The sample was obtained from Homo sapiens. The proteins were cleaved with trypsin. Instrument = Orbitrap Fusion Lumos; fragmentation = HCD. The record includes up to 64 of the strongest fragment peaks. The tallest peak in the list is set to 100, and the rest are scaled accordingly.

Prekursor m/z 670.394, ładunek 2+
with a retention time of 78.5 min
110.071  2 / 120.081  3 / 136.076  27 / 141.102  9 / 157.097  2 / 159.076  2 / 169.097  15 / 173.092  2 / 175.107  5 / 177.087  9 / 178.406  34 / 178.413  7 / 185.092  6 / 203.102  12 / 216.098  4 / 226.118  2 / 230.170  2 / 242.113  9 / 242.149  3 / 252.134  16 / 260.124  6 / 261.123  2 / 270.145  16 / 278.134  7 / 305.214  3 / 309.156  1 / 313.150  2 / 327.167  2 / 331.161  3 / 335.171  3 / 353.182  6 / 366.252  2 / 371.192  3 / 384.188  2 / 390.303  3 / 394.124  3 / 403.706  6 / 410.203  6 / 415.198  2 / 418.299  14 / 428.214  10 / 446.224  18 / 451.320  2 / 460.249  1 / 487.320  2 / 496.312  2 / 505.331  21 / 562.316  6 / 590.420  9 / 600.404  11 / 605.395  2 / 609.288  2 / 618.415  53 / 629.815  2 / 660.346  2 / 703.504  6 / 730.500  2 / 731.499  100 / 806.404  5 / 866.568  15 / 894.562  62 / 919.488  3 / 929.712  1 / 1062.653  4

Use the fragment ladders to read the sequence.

Given a precursor m/z of 670.394 and a charge of 2+, the neutral mass equals 1338.773 Da.

y series, reading in from the C-terminus, initial value water plus a proton (19.018):
y2 177.087: +158.069 = a gap (could be A + S, or G + T, in either order)
y3 278.134: +101.047 = T
y5 446.224: +168.090 = a gap (could be A + P, in either order)
y6 609.288: +163.064 = Y
Last y ion to MH+: 730.49 = residues left unassigned

From the N-terminus, the b series, with one proton (1.007) as its origin:
b1 418.299: +417.292 = L/I with the terminal +304.21
b2 505.331: +87.032 = S
b3 618.415: +113.084 = L/I
b4 731.499: +113.084 = L/I
b5 894.562: +163.063 = Y
b7 1062.653: +168.091 = a gap (could be A + P, in either order)
Last b ion to whole peptide (MH+, less water): 259.12 = a gap (could be C(+57.02) + V, or M + Q, in either order)

Sequence with mass gaps: [TMTpro]-LSLLY<gap 168.091>T<gap 158.069>. Each L may be isoleucine.

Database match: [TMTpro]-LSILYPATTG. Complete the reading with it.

168.091 = PA (calculated 168.090)
158.069 = TG (calculated 158.069)
Total: 1338.772 Da calculated, 1338.773 Da from the precursor.

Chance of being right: 0.99
Labelled peaks:
136.08 → Y immonium
141.10 → internal-PA-CO
159.08 → y2-H2O
169.10 → internal-PA
173.09 → internal-AT
175.11 → internal-TT-CO
177.09 → y2
185.09 → internal-TT-H2O
203.10 → internal-TT
252.13 → internal-PAT-H2O
260.12 → y3-H2O
261.12 → internal-YP
270.15 → internal-PAT
278.13 → y3
305.21 → intact tag
331.16 → y4-H2O
371.19 → internal-PATT
390.30 → a1
418.30 → b1
428.21 → y5-H2O
446.22 → y5
487.32 → b2-H2O
505.33 → b2
590.42 → a3
600.40 → b3-H2O
609.29 → y6
618.42 → b3
703.50 → a4
731.50 → b4
866.57 → a5
894.56 → b5
1062.65 → b7